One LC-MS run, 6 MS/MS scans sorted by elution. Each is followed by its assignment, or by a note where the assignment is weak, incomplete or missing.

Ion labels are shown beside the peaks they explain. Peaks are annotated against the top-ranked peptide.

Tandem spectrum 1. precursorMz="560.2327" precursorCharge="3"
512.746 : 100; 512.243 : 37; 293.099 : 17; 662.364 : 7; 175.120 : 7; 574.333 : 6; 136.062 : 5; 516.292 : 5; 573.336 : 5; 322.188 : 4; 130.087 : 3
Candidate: no confident match

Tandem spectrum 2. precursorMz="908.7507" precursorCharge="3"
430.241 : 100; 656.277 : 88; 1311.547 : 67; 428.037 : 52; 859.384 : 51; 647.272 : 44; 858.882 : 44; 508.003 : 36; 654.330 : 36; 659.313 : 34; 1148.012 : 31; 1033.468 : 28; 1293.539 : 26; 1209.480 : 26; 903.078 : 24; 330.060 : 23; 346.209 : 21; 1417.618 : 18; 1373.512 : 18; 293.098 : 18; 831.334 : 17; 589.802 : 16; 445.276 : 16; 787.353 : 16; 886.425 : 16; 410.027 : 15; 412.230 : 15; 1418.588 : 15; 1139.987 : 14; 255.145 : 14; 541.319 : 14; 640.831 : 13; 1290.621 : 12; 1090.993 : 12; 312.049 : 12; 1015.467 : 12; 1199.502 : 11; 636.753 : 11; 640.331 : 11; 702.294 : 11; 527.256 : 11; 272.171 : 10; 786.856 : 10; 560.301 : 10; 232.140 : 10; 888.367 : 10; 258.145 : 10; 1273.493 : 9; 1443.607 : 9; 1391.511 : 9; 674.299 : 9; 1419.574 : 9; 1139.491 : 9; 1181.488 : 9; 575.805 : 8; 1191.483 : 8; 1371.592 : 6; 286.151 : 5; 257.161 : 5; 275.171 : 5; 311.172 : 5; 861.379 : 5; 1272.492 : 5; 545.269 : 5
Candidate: no confident match

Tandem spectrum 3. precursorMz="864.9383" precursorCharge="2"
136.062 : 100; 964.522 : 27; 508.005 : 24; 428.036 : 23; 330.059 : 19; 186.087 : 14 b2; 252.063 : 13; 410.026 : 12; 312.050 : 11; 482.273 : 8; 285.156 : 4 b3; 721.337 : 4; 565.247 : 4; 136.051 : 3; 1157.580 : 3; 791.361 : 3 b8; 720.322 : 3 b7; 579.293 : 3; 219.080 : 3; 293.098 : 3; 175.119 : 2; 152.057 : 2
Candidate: GQVNYSAAKAGIIGAT[Phospho]K (prob. 65%) or something unlisted (prob. 35%)

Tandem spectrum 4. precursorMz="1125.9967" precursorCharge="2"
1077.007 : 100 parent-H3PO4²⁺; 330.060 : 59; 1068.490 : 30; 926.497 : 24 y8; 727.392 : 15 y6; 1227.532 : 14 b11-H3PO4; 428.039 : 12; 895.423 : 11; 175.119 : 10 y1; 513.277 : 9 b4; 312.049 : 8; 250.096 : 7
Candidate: NRLEES[Phospho]EASNDQAPVQMPR (prob. 30%) or NRLEESEAS[Phospho]NDQAPVQMPR (prob. 30%) or something unlisted (prob. 40%)
Too few site-determining ions to place the modification firmly.

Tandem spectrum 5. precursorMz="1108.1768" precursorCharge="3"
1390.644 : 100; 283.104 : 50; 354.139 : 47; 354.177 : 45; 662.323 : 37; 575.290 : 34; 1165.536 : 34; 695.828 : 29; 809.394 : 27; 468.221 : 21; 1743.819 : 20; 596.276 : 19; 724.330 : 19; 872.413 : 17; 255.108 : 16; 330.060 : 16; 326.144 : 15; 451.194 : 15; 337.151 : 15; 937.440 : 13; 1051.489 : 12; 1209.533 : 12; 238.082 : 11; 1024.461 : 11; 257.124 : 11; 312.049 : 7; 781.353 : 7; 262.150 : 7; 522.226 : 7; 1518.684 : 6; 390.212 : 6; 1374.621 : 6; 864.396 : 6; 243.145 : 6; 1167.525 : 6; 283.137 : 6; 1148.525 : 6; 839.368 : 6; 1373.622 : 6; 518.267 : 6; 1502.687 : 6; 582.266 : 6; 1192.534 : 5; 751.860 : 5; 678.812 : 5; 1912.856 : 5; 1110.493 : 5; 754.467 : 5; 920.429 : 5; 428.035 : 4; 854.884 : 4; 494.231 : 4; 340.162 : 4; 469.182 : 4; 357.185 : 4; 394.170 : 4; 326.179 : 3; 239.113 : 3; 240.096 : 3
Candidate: no confident match

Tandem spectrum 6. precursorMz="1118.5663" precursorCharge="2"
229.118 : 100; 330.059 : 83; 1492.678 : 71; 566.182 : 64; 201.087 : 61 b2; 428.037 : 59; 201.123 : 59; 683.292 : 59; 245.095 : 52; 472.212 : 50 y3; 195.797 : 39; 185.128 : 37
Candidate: EAAIAKC[Carbamidomethyl]RINHAAVSATHC[Carbamidomethyl]R (prob. 50%) or something unlisted (prob. 50%)

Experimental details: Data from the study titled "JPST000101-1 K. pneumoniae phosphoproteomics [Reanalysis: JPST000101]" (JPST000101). Taxon: Klebsiella pneumoniae. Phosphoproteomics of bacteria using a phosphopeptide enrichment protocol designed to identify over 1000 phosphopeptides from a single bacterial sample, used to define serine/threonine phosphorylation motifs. Conditions of this sample: extract: phosphopeptide enrichment. Protease used: trypsin. Analysis was carried out on TripleTOF 5600.